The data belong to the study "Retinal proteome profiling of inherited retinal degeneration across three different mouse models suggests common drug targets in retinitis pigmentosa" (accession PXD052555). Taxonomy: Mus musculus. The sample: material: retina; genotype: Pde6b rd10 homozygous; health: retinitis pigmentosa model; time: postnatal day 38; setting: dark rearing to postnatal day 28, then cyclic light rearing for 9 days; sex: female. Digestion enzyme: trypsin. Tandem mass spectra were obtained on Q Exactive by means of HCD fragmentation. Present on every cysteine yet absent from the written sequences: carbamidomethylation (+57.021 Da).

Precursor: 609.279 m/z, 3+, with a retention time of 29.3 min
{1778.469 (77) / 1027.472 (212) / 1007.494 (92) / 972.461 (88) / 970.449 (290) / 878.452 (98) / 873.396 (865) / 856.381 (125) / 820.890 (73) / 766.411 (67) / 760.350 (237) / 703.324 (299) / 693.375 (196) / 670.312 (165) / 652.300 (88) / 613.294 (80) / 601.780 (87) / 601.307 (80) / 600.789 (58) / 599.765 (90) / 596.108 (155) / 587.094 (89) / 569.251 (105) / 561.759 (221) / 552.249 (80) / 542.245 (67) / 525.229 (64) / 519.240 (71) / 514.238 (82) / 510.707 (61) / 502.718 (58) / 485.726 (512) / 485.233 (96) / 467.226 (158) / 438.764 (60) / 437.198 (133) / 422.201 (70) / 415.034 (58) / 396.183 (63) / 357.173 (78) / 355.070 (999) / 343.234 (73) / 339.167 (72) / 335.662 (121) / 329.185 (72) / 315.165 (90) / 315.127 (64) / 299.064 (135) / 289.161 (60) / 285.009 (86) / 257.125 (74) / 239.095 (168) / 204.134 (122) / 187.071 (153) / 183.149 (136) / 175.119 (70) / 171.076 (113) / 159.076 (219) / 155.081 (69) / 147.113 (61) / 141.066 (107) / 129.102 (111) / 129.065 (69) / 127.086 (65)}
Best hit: GEP[Oxidation]GSVGAQGPP[Oxidation]GPSGEEGK (confidence 0.35); alternatively anything else (confidence 0.65)
Measured neutral mass: 1824.815 Da
What each peak is: GP-CO internal = 127.086, GA internal = 129.065, y1-H2O = 129.102, y1 = 147.113, GP internal = 155.081, a2 = 159.076, P[Oxidation]G internal = 171.076, b2 = 187.071, y2 = 204.134, GAQ internal = 257.125, y3-H2O = 315.165, y9^2 = 437.198, P[Oxidation]GSVGA internal = 485.233, y10^2 = 485.726, y11^2 = 514.238, y5 = 519.240, b6-H2O = 525.229, y7 = 703.324, y8 = 760.350, b10 = 856.381, y9 = 873.396, y10 = 970.449, y11 = 1027.472